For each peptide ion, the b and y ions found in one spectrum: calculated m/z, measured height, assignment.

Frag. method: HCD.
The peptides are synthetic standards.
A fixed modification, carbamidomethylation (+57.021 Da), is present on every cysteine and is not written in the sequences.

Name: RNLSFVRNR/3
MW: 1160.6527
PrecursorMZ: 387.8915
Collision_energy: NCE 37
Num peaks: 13
175.119 999 y1
271.151 539 b2
272.669 50 y4^2
289.162 190 y2
384.235 320 b3
389.720 50 y6^2
437.256 110 b7^2
446.262 210 y7^2
471.267 430 b4
503.283 210 y8^2
618.336 290 b5
717.404 90 b6
778.432 60 y6

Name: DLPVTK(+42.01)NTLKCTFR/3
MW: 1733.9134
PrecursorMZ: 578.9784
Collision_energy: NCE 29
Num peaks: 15
175.119 15 y1
229.118 61 b2
356.184 15 y5^2
423.235 15 y3
520.271 15 y8^2
583.266 77 y4
605.324 77 y9^2
655.848 753 y10^2
705.382 338 y11^2
711.361 61 y5
753.909 999 y12^2
824.445 31 y6
925.492 15 y7
1039.535 46 y8
1310.688 15 y10

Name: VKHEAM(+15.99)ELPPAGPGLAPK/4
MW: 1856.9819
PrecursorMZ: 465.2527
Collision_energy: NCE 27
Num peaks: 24
147.113 40 y1
244.166 200 y2
291.684 629 y6^2
315.203 100 y3
318.829 40 b8^3
320.195 160 y7^2
351.180 60 b9^3
421.197 90 b7^2
428.287 40 y4
452.766 20 y10^2
477.739 999 b8^2
485.308 330 y5
494.272 40 b4
526.266 719 b9^2
574.792 50 b10^2
582.361 230 y6
610.311 80 b11^2
638.821 160 b12^2
639.382 240 y7
710.420 120 y8
715.858 20 b14^2
807.472 40 y9
841.387 10 b7
954.471 100 b8

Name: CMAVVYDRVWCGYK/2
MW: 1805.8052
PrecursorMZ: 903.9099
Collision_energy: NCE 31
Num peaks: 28
147.113 190 y1
292.078 440 b2
310.176 120 y2
363.116 999 b3
367.198 240 y3
462.184 400 b4
527.228 230 y4
561.252 80 b5
623.787 20 y9^2
673.322 20 y10^2
713.308 120 y5
722.856 30 y11^2
749.325 20 b12^2
758.374 100 y12^2
812.376 20 y6
823.895 80 y13^2
968.477 200 y7
995.444 80 b8
1083.504 150 y8
1094.512 120 b9
1246.567 360 y9
1280.591 130 b10
1345.636 420 y10
1440.622 30 b11
1444.704 160 y11
1497.644 40 b12
1515.741 170 y12
1660.707 30 b13

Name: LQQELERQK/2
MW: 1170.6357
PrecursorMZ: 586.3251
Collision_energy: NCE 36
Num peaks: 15
147.113 60 y1
242.150 440 b2
275.171 20 y2
337.203 30 y5^2
370.208 80 b3
431.272 210 y3
465.754 60 y7^2
499.251 30 b4
529.783 80 y8^2
560.315 240 y4
673.399 370 y5
802.442 529 y6
930.500 999 y7
1025.537 40 b8
1058.559 60 y8

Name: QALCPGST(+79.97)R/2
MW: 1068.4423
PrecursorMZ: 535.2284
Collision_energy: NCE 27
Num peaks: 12
175.119 80 y1
200.103 190 b2
299.123 70 y5^2
313.187 310 b3
379.139 150 y6^2
435.681 40 y7^2
473.218 70 b4
500.186 110 y4
597.239 999 y5
757.270 170 y6
870.354 220 y7
941.391 40 y8

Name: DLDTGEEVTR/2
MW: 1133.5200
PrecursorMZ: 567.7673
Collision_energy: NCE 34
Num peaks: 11
175.119 130 y1
229.118 350 b2
276.167 100 y2
344.145 120 b3
375.235 130 y3
445.193 50 b4
504.278 250 y4
633.320 140 y5
690.342 659 y6
791.389 729 y7
906.416 999 y8

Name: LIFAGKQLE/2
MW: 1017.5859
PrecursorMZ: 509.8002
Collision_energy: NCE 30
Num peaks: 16
148.060 180 y1
227.175 669 b2
261.145 20 y2
323.182 10 y6^2
374.244 90 b3
389.203 70 y3
396.716 130 y7^2
445.281 30 b4
517.298 80 y4
574.320 450 y5
630.397 20 b6
645.357 709 y6
758.456 80 b7
792.425 999 y7
871.540 20 b8
905.509 60 y8

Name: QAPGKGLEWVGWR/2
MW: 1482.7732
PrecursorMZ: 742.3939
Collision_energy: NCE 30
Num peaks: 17
175.119 70 y1
200.103 70 b2
297.156 20 b3
361.198 10 y2
418.220 100 y3
517.288 50 y4
565.809 90 y9^2
594.320 50 y10^2
642.846 999 y11^2
678.365 80 y12^2
703.367 110 y5
832.410 100 y6
945.494 60 y7
1002.516 370 y8
1130.611 30 y9
1187.632 60 y10
1284.685 350 y11

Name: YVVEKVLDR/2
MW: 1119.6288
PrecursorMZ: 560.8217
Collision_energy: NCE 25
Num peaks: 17
175.119 300 y1
263.139 599 b2
290.146 40 y2
315.700 40 y5^2
362.207 130 b3
403.230 110 y3
429.756 999 y7^2
479.290 220 y8^2
491.250 90 b4
502.298 250 y4
619.345 50 b5
630.393 370 y5
718.413 80 b6
759.436 519 y6
831.497 40 b7
858.504 949 y7
946.524 130 b8

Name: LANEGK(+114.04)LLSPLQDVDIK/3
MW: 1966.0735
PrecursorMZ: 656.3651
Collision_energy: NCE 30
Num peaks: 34
147.113 150 y1
185.128 310 b2
260.197 400 y2
299.171 120 b3
359.193 20 y6^2
375.224 100 y3
415.735 20 y7^2
420.732 20 b7^2
428.214 70 b4
464.261 679 y8^2
474.292 110 y4
477.274 20 b8^2
485.235 20 b5
507.777 190 y9^2
520.790 30 b9^2
569.317 20 b10^2
589.319 210 y5
625.859 20 b11^2
717.378 390 y6
727.373 150 b6
741.930 40 y12^2
770.441 100 y13^2
830.462 200 y7
834.962 40 y14^2
840.457 230 b7
854.449 10 b15^2
891.983 80 y15^2
927.515 999 y8
953.541 80 b8
1014.547 579 y9
1040.573 100 b9
1127.631 190 y10
1240.715 110 y11
1250.710 10 b11

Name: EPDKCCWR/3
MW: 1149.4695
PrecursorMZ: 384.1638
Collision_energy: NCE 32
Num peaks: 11
175.119 529 y1
227.103 30 b2
261.118 30 y3^2
361.198 819 y2
405.181 260 y5^2
462.694 340 y6^2
511.221 40 y7^2
521.229 769 y3
681.260 999 y4
809.355 40 y5
924.381 60 y6

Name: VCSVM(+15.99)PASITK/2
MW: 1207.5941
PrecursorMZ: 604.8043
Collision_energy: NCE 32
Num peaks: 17
147.113 80 y1
248.160 150 y2
260.106 430 b2
347.138 220 b3
361.245 50 y3
382.205 60 y7^2
431.739 30 y8^2
446.207 30 b4
448.277 140 y4
519.314 30 y5
555.270 150 y10^2
593.242 30 b5
616.366 999 y6
763.402 380 y7
862.470 170 y8
949.502 669 y9
1109.533 80 y10